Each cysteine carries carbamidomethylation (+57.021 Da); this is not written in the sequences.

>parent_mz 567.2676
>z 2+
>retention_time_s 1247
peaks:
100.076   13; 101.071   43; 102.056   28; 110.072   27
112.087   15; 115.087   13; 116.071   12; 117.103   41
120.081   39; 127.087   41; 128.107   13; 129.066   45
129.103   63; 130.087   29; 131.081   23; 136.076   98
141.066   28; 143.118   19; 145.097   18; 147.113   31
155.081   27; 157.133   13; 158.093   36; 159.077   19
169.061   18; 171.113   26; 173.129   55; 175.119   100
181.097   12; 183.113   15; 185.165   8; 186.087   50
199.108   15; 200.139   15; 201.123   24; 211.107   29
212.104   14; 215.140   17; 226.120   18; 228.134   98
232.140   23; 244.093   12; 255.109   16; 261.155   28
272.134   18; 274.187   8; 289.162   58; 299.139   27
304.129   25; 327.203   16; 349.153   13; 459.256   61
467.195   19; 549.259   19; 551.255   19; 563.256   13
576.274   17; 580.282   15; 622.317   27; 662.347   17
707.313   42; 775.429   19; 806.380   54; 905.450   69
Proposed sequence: ANYYYPTNK [firm]
PTMs: none
Formula: C53H72N12O16
Mass error: +1.5 ppm
Backbone bonds with an ion: 6 of 8
Source protein: Uncharacterized protein (PTTT1_LOCUS29836, A0A8J9SYU9)
Organism: Phaeodactylum tricornutum
Measured neutral mass: 1132.521 Da
Stretches of unproven order: A1-N2, P6-T7
Peak labels:
147.113 → y1
261.155 → y2
459.256 → y4
622.317 → y5
186.087 → b2
349.153 → b3
129.103 → y1-H2O
130.087 → y1-NH3
169.061 → b2-NH3
158.093 → a2
136.076 → imm(Y)

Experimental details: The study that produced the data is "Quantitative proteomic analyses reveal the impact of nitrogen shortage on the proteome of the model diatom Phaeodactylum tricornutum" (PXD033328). The sample comes from Phaeodactylum tricornutum. Experimental condition: strain: Pt1 CCMP2561; material: cells; time: 7 days. For digestion, trypsin was used. The measurements used Q Exactive HF as the mass spectrometer and HCD for fragmentation.